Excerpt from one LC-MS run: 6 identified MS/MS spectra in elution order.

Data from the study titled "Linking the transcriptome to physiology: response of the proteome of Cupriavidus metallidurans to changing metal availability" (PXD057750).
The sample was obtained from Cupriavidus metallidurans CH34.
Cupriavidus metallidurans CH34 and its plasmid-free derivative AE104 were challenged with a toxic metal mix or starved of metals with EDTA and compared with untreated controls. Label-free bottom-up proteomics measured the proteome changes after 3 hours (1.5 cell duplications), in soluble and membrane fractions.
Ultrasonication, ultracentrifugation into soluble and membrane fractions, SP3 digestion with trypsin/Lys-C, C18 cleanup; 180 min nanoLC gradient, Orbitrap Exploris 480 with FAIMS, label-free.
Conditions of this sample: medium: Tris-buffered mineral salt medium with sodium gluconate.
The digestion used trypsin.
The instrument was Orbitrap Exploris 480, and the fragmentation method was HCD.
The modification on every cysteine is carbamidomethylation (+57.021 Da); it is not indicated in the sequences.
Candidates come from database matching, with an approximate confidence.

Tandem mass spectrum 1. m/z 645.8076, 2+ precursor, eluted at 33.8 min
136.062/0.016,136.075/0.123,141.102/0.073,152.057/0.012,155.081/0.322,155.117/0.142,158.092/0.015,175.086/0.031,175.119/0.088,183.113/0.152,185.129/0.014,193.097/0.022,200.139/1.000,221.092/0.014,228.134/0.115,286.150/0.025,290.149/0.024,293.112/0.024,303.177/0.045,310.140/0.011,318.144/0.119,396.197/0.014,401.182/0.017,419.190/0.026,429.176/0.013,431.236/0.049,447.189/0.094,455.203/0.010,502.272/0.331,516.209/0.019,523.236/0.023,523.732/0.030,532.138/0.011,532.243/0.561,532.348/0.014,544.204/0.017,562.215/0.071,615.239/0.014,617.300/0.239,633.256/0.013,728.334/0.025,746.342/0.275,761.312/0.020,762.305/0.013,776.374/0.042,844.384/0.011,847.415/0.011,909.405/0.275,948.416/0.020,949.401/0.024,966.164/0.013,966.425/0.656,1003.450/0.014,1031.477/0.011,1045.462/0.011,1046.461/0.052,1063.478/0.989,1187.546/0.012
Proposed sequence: NIPGYEDAQQR
Reliability: 0.99
Precursor mass error: +0.5 ppm
Measured neutral mass: 1289.601 Da
Order not shown by the fragments: N1-I2
Peaks accounted for:
136.062/0.016 [?],136.075/0.123 [Imm-Y],141.102/0.073 [?],152.057/0.012 [?],155.081/0.322 [internal PG],155.117/0.142 [?],158.092/0.015 [y1-NH3],175.086/0.031 [?],175.119/0.088 [y1],183.113/0.152 [?],185.129/0.014 [?],193.097/0.022 [internal GY-CO],200.139/1.000 [a2],221.092/0.014 [internal GY],228.134/0.115 [b2],286.150/0.025 [y2-NH3],290.149/0.024 [?],293.112/0.024 [internal YE],303.177/0.045 [y2],310.140/0.011 [?],318.144/0.119 [internal PGY],396.197/0.014 [?],401.182/0.017 [?],419.190/0.026 [?],429.176/0.013 [?],431.236/0.049 [y3],447.189/0.094 [internal PGYE],455.203/0.010 [y7(2+)],502.272/0.331 [y4],516.209/0.019 [?],523.236/0.023 [y9-H2O(2+)],523.732/0.030 [y9-NH3(2+)],532.138/0.011 [?],532.243/0.561 [y9(2+)],532.348/0.014 [?],544.204/0.017 [?],562.215/0.071 [internal PGYED],615.239/0.014 [?],617.300/0.239 [y5],633.256/0.013 [?],728.334/0.025 [y6-H2O],746.342/0.275 [y6],761.312/0.020 [?],762.305/0.013 [?],776.374/0.042 [?],844.384/0.011 [?],847.415/0.011 [?],909.405/0.275 [y7],948.416/0.020 [y8-H2O],949.401/0.024 [y8-NH3],966.164/0.013 [?],966.425/0.656 [y8],1003.450/0.014 [?],1031.477/0.011 [?],1045.462/0.011 [y9-H2O],1046.461/0.052 [y9-NH3],1063.478/0.989 [y9],1187.546/0.012 [?]

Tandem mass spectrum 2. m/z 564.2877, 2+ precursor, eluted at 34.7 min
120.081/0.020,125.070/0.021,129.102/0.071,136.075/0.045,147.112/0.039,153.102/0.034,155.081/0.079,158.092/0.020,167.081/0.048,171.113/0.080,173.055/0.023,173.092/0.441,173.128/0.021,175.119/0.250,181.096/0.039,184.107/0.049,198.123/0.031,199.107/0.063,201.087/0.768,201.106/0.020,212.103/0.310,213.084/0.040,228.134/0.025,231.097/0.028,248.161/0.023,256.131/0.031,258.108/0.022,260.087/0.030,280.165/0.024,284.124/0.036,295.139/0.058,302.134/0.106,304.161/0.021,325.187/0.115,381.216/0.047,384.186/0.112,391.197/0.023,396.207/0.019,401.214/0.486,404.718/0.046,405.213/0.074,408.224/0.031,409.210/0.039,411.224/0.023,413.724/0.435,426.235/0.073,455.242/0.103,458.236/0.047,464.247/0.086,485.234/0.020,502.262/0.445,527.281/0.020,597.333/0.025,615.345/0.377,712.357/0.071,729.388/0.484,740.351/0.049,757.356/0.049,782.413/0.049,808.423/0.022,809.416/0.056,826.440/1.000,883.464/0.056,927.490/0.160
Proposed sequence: AETPNLTPER
Reliability: 0.99
Precursor mass error: -0.9 ppm
Measured neutral mass: 1126.561 Da
Order not shown by the fragments: A1-E2
Peaks accounted for:
120.081/0.020 [?],125.070/0.021 [?],129.102/0.071 [?],136.075/0.045 [?],147.112/0.039 [?],153.102/0.034 [?],155.081/0.079 [?],158.092/0.020 [y1-NH3],167.081/0.048 [?],171.113/0.080 [internal TP-CO],173.055/0.023 [?],173.092/0.441 [a2],173.128/0.021 [?],175.119/0.250 [y1],181.096/0.039 [internal TP-H2O],184.107/0.049 [internal PN-CO],198.123/0.031 [?],199.107/0.063 [internal TP],201.087/0.768 [b2],201.106/0.020 [?],212.103/0.310 [internal PN],213.084/0.040 [?],228.134/0.025 [internal NL],231.097/0.028 [internal ET],248.161/0.023 [?],256.131/0.031 [?],258.108/0.022 [?],260.087/0.030 [?],280.165/0.024 [?],284.124/0.036 [b3-H2O],295.139/0.058 [?],302.134/0.106 [b3],304.161/0.021 [y2],325.187/0.115 [internal PNL],381.216/0.047 [?],384.186/0.112 [y3-NH3],391.197/0.023 [?],396.207/0.019 [?],401.214/0.486 [y3],404.718/0.046 [y7-H2O(2+)],405.213/0.074 [y7-NH3(2+)],408.224/0.031 [?],409.210/0.039 [?],411.224/0.023 [?],413.724/0.435 [y7(2+)],426.235/0.073 [internal TPNL],455.242/0.103 [y8-H2O(2+)],458.236/0.047 [?],464.247/0.086 [y8(2+)],485.234/0.020 [y4-NH3],502.262/0.445 [y4],527.281/0.020 [?],597.333/0.025 [y5-H2O],615.345/0.377 [y5],712.357/0.071 [y6-NH3],729.388/0.484 [y6],740.351/0.049 [?],757.356/0.049 [?],782.413/0.049 [?],808.423/0.022 [y7-H2O],809.416/0.056 [y7-NH3],826.440/1.000 [y7],883.464/0.056 [?],927.490/0.160 [y8]

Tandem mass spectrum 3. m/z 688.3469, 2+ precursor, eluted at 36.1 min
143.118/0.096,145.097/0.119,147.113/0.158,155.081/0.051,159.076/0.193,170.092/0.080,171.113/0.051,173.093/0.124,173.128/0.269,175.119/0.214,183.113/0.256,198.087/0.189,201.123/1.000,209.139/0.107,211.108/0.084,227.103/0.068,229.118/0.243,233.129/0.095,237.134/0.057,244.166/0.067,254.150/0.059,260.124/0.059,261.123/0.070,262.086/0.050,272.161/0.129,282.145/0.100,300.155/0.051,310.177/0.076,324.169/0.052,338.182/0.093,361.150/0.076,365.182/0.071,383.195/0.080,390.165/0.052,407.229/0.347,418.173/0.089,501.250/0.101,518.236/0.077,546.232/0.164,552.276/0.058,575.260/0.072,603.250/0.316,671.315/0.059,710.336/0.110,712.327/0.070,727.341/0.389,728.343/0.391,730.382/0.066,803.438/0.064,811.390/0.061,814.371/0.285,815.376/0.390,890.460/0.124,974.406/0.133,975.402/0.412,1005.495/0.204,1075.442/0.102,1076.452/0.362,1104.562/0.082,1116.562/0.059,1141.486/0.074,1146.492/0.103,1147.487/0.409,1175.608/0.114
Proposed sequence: SATGTDISHVPYK
Reliability: 0.90
Precursor mass error: +0.9 ppm
Measured neutral mass: 1374.679 Da
Order not shown by the fragments: S1-A2, G4-I7, S8-V10
Peaks accounted for:
143.118/0.096 [?],145.097/0.119 [?],147.113/0.158 [y1],155.081/0.051 [?],159.076/0.193 [b2],170.092/0.080 [?],171.113/0.051 [?],173.093/0.124 [?],173.128/0.269 [?],175.119/0.214 [?],183.113/0.256 [?],198.087/0.189 [?],201.123/1.000 [?],209.139/0.107 [?],211.108/0.084 [?],227.103/0.068 [?],229.118/0.243 [?],233.129/0.095 [?],237.134/0.057 [?],244.166/0.067 [?],254.150/0.059 [?],260.124/0.059 [b3],261.123/0.070 [?],262.086/0.050 [?],272.161/0.129 [?],282.145/0.100 [?],300.155/0.051 [?],310.177/0.076 [y2],324.169/0.052 [?],338.182/0.093 [?],361.150/0.076 [?],365.182/0.071 [?],383.195/0.080 [?],390.165/0.052 [?],407.229/0.347 [y3],418.173/0.089 [?],501.250/0.101 [?],518.236/0.077 [?],546.232/0.164 [?],552.276/0.058 [?],575.260/0.072 [?],603.250/0.316 [?],671.315/0.059 [?],710.336/0.110 [?],712.327/0.070 [?],727.341/0.389 [?],728.343/0.391 [?],730.382/0.066 [y6],803.438/0.064 [?],811.390/0.061 [?],814.371/0.285 [?],815.376/0.390 [?],890.460/0.124 [?],974.406/0.133 [?],975.402/0.412 [?],1005.495/0.204 [?],1075.442/0.102 [?],1076.452/0.362 [?],1104.562/0.082 [?],1116.562/0.059 [y10],1141.486/0.074 [?],1146.492/0.103 [?],1147.487/0.409 [?],1175.608/0.114 [?]
Another precursor seems to contribute: EVATCSPEYYR (2+, m/z 687.80): 175.119 is y1, 229.118 is b2, 300.155 is b3, 338.182 is y2, 727.341 is y5, 814.371 is y6, 974.406 is y7, 1146.492 is y9

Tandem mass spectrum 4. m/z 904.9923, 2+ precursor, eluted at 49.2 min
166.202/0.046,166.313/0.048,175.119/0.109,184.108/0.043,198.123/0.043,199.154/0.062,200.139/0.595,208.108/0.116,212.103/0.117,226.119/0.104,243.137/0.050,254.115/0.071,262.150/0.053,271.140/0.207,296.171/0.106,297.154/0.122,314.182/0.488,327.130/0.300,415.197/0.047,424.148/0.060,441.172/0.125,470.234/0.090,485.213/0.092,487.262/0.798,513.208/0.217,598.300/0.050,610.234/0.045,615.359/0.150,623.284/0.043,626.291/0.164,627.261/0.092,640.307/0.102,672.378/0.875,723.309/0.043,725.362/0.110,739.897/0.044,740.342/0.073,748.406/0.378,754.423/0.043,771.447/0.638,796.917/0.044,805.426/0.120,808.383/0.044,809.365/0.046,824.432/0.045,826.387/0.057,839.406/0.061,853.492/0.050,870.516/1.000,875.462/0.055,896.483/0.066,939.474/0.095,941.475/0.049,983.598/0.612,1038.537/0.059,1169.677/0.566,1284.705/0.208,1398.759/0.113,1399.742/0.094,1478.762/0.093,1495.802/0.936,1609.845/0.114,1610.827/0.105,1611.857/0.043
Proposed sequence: AKNPNDWIVVGKPQSR
Reliability: 0.99
Precursor mass error: +0.4 ppm
Measured neutral mass: 1807.970 Da
Order not shown by the fragments: A1-K2, P13-Q14
Peaks accounted for:
166.202/0.046 [?],166.313/0.048 [?],175.119/0.109 [y1],184.108/0.043 [internal NP-CO],198.123/0.043 [internal PQ-CO],199.154/0.062 [?],200.139/0.595 [b2],208.108/0.116 [?],212.103/0.117 [internal NP],226.119/0.104 [internal PQ],243.137/0.050 [?],254.115/0.071 [?],262.150/0.053 [y2],271.140/0.207 [?],296.171/0.106 [b3-H2O],297.154/0.122 [b3-NH3],314.182/0.488 [b3],327.130/0.300 [internal PND],415.197/0.047 [internal DWI],424.148/0.060 [?],441.172/0.125 [internal NPND],470.234/0.090 [b8(2+)],485.213/0.092 [?],487.262/0.798 [y4],513.208/0.217 [internal PNDW],598.300/0.050 [?],610.234/0.045 [?],615.359/0.150 [y5],623.284/0.043 [b6-NH3],626.291/0.164 [internal PNDWI],627.261/0.092 [?],640.307/0.102 [b6],672.378/0.875 [y6],723.309/0.043 [?],725.362/0.110 [internal PNDWIV],739.897/0.044 [y13-NH3(2+)],740.342/0.073 [?],748.406/0.378 [y13(2+)],754.423/0.043 [y7-NH3],771.447/0.638 [y7],796.917/0.044 [y14-NH3(2+)],805.426/0.120 [y14(2+)],808.383/0.044 [?],809.365/0.046 [b7-NH3],824.432/0.045 [?],826.387/0.057 [b7],839.406/0.061 [?],853.492/0.050 [y8-NH3],870.516/1.000 [y8],875.462/0.055 [?],896.483/0.066 [precursor-NH3(2+)],939.474/0.095 [b8],941.475/0.049 [?],983.598/0.612 [y9],1038.537/0.059 [b9],1169.677/0.566 [y10],1284.705/0.208 [y11],1398.759/0.113 [y12],1399.742/0.094 [?],1478.762/0.093 [y13-NH3],1495.802/0.936 [y13],1609.845/0.114 [y14],1610.827/0.105 [?],1611.857/0.043 [?]

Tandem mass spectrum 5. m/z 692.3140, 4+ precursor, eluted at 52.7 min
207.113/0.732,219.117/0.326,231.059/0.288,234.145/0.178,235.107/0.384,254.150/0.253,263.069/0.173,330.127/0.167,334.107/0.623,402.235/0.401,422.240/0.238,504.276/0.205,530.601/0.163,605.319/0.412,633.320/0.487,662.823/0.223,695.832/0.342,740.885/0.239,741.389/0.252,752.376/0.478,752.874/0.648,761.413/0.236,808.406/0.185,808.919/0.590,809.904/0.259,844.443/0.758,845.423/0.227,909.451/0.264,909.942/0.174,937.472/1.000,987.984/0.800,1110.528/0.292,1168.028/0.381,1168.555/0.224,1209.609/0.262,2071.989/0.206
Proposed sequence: ADM[+15.9949]VDDETGEALIQRDDDKEETVR
Reliability: 0.90
Precursor mass error: -1.0 ppm
Measured neutral mass: 2765.227 Da
Order not shown by the fragments: A1-M3, V4-E7, G9-E10, Q14-D18, E21-R24
Peaks accounted for:
207.113/0.732 [?],219.117/0.326 [?],231.059/0.288 [internal DD],234.145/0.178 [?],235.107/0.384 [?],254.150/0.253 [?],263.069/0.173 [internal DM[+15.9949]],330.127/0.167 [internal VDD],334.107/0.623 [b3],402.235/0.401 [?],422.240/0.238 [?],504.276/0.205 [y4],530.601/0.163 [?],605.319/0.412 [?],633.320/0.487 [y5],662.823/0.223 [?],695.832/0.342 [y11(2+)],740.885/0.239 [?],741.389/0.252 [?],752.376/0.478 [y12(2+)],752.874/0.648 [y12(2+) M+1],761.413/0.236 [y6],808.406/0.185 [?],808.919/0.590 [y13(2+)],809.904/0.259 [?],844.443/0.758 [y14(2+)],845.423/0.227 [?],909.451/0.264 [?],909.942/0.174 [?],937.472/1.000 [y16(2+)],987.984/0.800 [y17(2+)],1110.528/0.292 [?],1168.028/0.381 [?],1168.555/0.224 [?],1209.609/0.262 [?],2071.989/0.206 [?]

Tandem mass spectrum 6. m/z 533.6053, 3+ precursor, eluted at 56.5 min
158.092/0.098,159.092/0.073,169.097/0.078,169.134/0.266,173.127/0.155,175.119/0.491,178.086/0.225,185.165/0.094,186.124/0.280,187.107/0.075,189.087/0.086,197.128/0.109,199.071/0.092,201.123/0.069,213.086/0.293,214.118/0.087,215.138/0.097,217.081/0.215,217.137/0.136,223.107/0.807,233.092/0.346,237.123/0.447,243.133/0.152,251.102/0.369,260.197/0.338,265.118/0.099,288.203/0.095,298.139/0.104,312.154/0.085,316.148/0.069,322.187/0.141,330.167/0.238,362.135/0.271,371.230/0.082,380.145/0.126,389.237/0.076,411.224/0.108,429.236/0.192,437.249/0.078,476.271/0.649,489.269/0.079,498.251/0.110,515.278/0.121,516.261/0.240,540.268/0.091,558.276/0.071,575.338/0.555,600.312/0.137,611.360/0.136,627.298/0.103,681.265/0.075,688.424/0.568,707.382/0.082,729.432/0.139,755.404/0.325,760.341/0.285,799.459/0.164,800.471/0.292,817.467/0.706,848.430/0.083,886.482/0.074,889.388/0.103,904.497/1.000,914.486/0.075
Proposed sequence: SIKPANVECYYVR
Reliability: 0.90
Precursor mass error: +1.1 ppm
Measured neutral mass: 1597.794 Da
Order not shown by the fragments: S1-I2, K3-V7, Y11-V12
Peaks accounted for:
158.092/0.098 [y1-NH3],159.092/0.073 [?],169.097/0.078 [?],169.134/0.266 [?],173.127/0.155 [a2],175.119/0.491 [y1],178.086/0.225 [?],185.165/0.094 [?],186.124/0.280 [?],187.107/0.075 [?],189.087/0.086 [?],197.128/0.109 [?],199.071/0.092 [?],201.123/0.069 [b2],213.086/0.293 [?],214.118/0.087 [?],215.138/0.097 [?],217.081/0.215 [?],217.137/0.136 [?],223.107/0.807 [?],233.092/0.346 [?],237.123/0.447 [?],243.133/0.152 [?],251.102/0.369 [?],260.197/0.338 [?],265.118/0.099 [?],288.203/0.095 [?],298.139/0.104 [?],312.154/0.085 [?],316.148/0.069 [?],322.187/0.141 [?],330.167/0.238 [?],362.135/0.271 [?],371.230/0.082 [?],380.145/0.126 [?],389.237/0.076 [?],411.224/0.108 [b8-H2O(2+)],429.236/0.192 [?],437.249/0.078 [y3],476.271/0.649 [?],489.269/0.079 [?],498.251/0.110 [?],515.278/0.121 [?],516.261/0.240 [?],540.268/0.091 [?],558.276/0.071 [?],575.338/0.555 [?],600.312/0.137 [y4],611.360/0.136 [?],627.298/0.103 [?],681.265/0.075 [?],688.424/0.568 [?],707.382/0.082 [?],729.432/0.139 [?],755.404/0.325 [?],760.341/0.285 [y5],799.459/0.164 [?],800.471/0.292 [?],817.467/0.706 [?],848.430/0.083 [?],886.482/0.074 [?],889.388/0.103 [y6],904.497/1.000 [?],914.486/0.075 [?]
Another precursor seems to contribute: YSELVSEIK (2+, m/z 534.28): 251.102 is b2, 260.197 is y2, 380.145 is b3, 389.237 is y3, 476.271 is y4, 575.338 is y5, 688.424 is y6, 817.467 is y7, 904.497 is y8